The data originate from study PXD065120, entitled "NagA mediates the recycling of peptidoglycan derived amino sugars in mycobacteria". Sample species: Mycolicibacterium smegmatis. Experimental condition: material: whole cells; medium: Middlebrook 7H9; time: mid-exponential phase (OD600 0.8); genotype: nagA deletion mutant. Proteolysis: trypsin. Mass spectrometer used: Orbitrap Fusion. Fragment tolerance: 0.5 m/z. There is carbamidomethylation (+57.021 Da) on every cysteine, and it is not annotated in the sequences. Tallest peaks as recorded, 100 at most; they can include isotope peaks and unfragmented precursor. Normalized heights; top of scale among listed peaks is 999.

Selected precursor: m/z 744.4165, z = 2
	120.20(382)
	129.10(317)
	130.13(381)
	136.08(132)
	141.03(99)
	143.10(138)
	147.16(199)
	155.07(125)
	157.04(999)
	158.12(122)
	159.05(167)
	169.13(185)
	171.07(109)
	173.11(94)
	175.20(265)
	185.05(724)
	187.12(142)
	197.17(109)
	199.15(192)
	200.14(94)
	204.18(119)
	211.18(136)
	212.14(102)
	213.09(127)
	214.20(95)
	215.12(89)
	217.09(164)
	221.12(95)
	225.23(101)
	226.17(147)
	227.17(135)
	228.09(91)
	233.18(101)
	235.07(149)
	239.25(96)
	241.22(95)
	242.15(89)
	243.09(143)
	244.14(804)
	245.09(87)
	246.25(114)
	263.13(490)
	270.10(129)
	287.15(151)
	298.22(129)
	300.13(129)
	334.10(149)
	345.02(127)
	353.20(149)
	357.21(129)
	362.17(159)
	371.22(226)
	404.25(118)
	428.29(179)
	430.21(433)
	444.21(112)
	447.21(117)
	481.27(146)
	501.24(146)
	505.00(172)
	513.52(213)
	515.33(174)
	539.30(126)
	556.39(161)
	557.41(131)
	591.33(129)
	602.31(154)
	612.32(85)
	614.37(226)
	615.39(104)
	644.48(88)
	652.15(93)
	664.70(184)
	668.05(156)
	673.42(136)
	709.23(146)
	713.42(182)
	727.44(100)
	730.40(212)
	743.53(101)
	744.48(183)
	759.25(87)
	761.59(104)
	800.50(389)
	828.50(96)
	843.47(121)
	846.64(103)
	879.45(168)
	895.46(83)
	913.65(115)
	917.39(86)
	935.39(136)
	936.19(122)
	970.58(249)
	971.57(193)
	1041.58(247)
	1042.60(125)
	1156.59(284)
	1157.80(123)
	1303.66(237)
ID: ALFDAGLSVIAWPK
P(correct): 99%
Theoretical neutral mass: 1486.8184 Da
Precursor error: +0.0 ppm
Intensity explained: 39%
Cleavages seen: 12 of 13
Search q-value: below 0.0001
Protein: Acyl-CoA dehydrogenase (fadE31, I7G9M9)
Taxon: Mycolicibacterium smegmatis
Neutral mass: 1486.818 Da
Residues whose order the peaks leave open: A1-L2
Annotated peaks: 120.20 imm(F), 129.10 y1-H2O, 147.16 y1, 157.04 a2, 159.05 imm(W), 185.05 b2, 226.17 y2-H2O, 244.14 y2, 430.21 y3, 447.21 b4, 501.24 y4, 614.37 y5, 615.39 y5 isotope, 713.42 y6, 800.50 y7, 913.65 y8, 970.58 y9, 971.57 y9 isotope, 1041.58 y10, 1042.60 y10 isotope, 1156.59 y11, 1303.66 y12